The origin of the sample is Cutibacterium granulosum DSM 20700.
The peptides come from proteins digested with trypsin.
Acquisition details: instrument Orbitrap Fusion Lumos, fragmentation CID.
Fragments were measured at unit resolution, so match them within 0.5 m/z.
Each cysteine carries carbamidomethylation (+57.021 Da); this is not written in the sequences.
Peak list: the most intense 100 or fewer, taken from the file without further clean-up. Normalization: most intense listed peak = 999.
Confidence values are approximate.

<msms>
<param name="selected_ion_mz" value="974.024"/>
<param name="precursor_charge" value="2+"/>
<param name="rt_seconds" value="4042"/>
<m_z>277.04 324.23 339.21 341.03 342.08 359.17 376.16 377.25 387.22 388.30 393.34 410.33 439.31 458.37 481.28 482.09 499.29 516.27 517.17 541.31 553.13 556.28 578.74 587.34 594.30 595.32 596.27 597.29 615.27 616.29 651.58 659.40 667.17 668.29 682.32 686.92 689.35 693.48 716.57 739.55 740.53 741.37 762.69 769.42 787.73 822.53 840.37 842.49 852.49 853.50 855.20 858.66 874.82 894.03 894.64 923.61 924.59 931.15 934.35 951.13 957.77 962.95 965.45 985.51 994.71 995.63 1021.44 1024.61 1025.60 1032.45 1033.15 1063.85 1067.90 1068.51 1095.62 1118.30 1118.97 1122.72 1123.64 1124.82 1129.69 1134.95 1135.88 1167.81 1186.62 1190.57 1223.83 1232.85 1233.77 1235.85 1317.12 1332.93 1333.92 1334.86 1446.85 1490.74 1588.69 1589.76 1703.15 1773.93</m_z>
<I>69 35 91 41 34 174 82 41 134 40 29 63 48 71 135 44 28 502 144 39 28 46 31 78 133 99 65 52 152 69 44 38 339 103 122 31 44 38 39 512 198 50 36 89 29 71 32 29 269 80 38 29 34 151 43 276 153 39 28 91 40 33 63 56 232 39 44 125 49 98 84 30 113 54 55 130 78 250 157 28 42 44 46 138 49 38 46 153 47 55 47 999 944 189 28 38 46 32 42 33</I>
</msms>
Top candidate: [Gln->pyro-Glu]-QQFEVPIQAAIGSHVIAR, confident
Modified residues: cyclisation to pyroglutamate on the N-terminus; Share of listed intensity explained: 61%; Bonds covered: 12 of 17; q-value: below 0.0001; Protein: Elongation factor 4 (lepA, U1FA64); Location: 534-551; Organism: Cutibacterium granulosum; Observed mass: 1946.033 Da
Peaks accounted for:
y3 or a3: 359.17
b3: 387.22
b3 M+1: 388.30
y4: 458.37
b4-NH3: 499.29
b4: 516.27
b4 M+1: 517.17
a5: 587.34
b5: 615.27
b5 M+1: 616.29
y13++: 667.17
y6: 682.32
y14++: 716.57
y7: 739.55
y7 M+1: 740.53
y8: 852.49
y8 M+1: 853.50
y9: 923.61
y9 M+1: 924.59
y10: 994.71
y10 M+1: 995.63
b9: 1024.61
b9 M+1: 1025.60
b10: 1095.62
y11: 1122.72
y11 M+1: 1123.64
b11-H2O: 1190.57
y12: 1235.85
y13: 1332.93
y13 M+1: 1333.92
b15: 1588.69
b15 M+1: 1589.76